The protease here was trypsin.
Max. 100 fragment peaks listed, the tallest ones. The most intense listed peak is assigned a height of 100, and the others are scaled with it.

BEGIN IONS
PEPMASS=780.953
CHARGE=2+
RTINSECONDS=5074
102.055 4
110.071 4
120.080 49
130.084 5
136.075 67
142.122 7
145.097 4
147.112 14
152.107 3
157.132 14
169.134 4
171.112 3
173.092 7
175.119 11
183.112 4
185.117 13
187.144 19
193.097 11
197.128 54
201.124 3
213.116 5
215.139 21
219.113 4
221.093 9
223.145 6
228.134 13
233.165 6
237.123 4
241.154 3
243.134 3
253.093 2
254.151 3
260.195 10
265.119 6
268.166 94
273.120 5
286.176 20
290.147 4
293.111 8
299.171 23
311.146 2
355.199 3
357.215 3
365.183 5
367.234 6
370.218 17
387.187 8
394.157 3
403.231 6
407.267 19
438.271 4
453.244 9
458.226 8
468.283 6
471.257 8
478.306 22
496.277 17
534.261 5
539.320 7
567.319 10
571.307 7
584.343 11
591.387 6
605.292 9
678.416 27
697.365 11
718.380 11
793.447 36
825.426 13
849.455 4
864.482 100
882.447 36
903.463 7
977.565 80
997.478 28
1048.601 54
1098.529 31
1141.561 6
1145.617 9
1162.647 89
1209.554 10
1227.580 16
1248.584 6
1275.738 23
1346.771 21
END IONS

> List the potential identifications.
LTALNALADSLAFIK (confidence 0.99)

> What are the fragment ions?
| m/z | ion |
|---|---|
| 120.08 | immonium F |
| 130.08 | y1-NH3 |
| 145.10 | internal-TA-CO |
| 147.11 | y1 |
| 173.09 | internal-TA |
| 183.11 | internal-SL-H2O |
| 187.14 | a2 |
| 197.13 | b2-H2O |
| 201.12 | internal-SL |
| 215.14 | b2 |
| 219.11 | internal-AF |
| 228.13 | internal-LN |
| 260.20 | y2 |
| 268.17 | b3-H2O |
| 286.18 | b3 |
| 299.17 | internal-ALN |
| 387.19 | internal-LADS |
| 407.27 | y3 |
| 478.31 | y4 |
| 496.28 | b5-NH3 |
| 567.32 | b6-NH3 |
| 584.34 | b6 |
| 591.39 | y5 |
| 678.42 | y6 |
| 793.45 | y7 |
| 864.48 | y8 |
| 977.57 | y9 |
| 1048.60 | y10 |
| 1145.62 | y11-NH3 |
| 1162.65 | y11 |
| 1275.74 | y12 |
| 1346.77 | y13 |
Probably co-isolated: LGYETNGGAFFLDR [z=2] - b2 171.11, y1 175.12, y2 290.15, y3 403.23, y5 697.37, y7 825.43, y8 882.45